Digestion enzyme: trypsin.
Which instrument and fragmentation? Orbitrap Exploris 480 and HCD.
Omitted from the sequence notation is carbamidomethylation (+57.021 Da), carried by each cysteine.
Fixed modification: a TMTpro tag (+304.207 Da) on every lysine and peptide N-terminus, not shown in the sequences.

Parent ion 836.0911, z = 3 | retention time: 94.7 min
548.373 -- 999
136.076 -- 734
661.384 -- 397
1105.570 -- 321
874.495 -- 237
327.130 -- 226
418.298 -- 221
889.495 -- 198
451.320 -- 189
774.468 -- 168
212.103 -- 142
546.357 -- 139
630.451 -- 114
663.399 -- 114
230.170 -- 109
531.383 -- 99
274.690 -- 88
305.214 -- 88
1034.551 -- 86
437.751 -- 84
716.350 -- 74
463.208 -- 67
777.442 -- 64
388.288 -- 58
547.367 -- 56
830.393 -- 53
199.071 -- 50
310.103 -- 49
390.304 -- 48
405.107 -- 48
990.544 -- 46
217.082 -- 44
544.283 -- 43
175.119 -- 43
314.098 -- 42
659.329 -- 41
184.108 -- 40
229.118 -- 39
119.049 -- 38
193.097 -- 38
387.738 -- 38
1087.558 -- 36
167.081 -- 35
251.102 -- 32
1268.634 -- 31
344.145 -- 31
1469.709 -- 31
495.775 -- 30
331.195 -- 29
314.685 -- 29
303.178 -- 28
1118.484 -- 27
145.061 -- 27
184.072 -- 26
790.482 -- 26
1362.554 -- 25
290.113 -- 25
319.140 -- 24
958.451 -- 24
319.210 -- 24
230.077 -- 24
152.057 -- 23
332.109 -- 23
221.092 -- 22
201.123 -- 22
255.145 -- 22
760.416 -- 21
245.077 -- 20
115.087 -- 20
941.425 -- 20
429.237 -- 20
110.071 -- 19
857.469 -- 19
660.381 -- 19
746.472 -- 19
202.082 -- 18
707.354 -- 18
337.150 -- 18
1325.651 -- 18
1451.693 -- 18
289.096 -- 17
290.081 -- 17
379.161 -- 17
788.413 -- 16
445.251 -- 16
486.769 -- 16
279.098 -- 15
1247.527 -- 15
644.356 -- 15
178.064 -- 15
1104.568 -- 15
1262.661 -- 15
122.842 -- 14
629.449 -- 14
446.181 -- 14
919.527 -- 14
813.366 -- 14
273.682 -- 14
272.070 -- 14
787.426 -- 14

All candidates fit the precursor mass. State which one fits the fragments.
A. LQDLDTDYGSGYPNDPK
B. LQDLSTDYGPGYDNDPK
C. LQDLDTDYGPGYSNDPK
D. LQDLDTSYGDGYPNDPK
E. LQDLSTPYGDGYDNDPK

The answer is A, LQDLDTDYGSGYPNDPK.

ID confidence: very strong, 99%
Peaks accounted for: 451.320 [y1], 548.373 [y2], 274.690 [y2^2], 663.399 [y3], 777.442 [y4], 874.495 [y5], 437.751 [y5^2], 418.298 [b1], 546.357 [b2], 661.384 [b3], 774.468 [b4], 889.495 [b5], 990.544 [b6], 1105.570 [b7], 1268.634 [b8], 1325.651 [b9], 1469.709 [b11], 760.416 [y4-NH3], 857.469 [y5-NH3], 429.237 [y5-NH3^2], 644.356 [b3-NH3], 1087.558 [b7-H2O], 1451.693 [b11-H2O], 390.304 [a1], 746.472 [a4], 145.061 [int(GS)], 184.072 [int(GSG-H2O)], 184.108 [int(PN-CO)], 193.097 [int(YG-CO)], 199.071 [int(DT-H2O)], 201.123 [int(DL-CO)], 202.082 [int(GSG)], 212.103 [int(PN)], 217.082 [int(DT)], 221.092 [int(YG)], 229.118 [int(DL)], 230.077 [int(ND)], 251.102 [int(DY-CO)], 279.098 [int(DY)], 314.098 [int(DTD-H2O)], 327.130 [int(PND)], 332.109 [int(DTD)], 344.145 [int(DLD)], 136.076 [immonium Y], 305.214 [cleaved tag]